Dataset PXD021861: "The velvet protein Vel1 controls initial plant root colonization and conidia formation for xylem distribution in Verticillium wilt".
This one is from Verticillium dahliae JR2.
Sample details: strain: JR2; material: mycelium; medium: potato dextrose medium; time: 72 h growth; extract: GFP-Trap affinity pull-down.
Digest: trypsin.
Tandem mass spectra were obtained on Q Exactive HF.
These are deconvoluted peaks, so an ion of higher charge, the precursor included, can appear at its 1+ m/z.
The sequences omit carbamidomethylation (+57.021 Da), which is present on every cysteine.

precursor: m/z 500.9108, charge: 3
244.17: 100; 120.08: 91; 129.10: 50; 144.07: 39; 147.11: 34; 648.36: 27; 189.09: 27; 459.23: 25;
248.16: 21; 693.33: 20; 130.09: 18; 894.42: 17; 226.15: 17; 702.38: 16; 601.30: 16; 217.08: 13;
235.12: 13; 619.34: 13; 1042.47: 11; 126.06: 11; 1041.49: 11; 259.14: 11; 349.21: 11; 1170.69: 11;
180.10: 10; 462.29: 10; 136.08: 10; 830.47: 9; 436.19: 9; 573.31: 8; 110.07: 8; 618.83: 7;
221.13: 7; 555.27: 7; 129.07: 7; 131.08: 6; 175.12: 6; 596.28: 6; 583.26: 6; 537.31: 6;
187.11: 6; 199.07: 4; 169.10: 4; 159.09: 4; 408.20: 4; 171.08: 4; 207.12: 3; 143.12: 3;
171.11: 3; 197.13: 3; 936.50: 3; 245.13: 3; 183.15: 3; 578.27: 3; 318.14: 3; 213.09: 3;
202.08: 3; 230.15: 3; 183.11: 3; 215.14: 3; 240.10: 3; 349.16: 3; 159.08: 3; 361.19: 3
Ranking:
- DTFSNPHPFVDPK - secure, 98%
Mods: none
Elemental formula: C69H97N17O21
Monoisotopic mass: 1499.7045 Da
Mass error: +4.0 ppm
Intensity explained: 57%
Cleavages seen: 7 of 12
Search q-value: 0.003
Labelled peaks:
- 147.11: y1
- 244.17: y2
- 180.10: y3 2+
- 702.38: y6
- 936.50: y8
- 693.33: y12 2+
- 217.08: b2
- 129.10: y1-H2O
- 130.09: y1-NH3
- 226.15: y2-H2O
- 199.07: b2-H2O
- 189.09: a2
- 202.08: internal-SN
- 207.12: internal-PH-CO
- 213.09: internal-DP
- 235.12: internal-PH
- 245.13: internal-PF
- 349.16: internal-NPH
- 436.19: internal-SNPH
- 459.23: internal-PFVD
- 110.07: H immonium
- 120.08: F immonium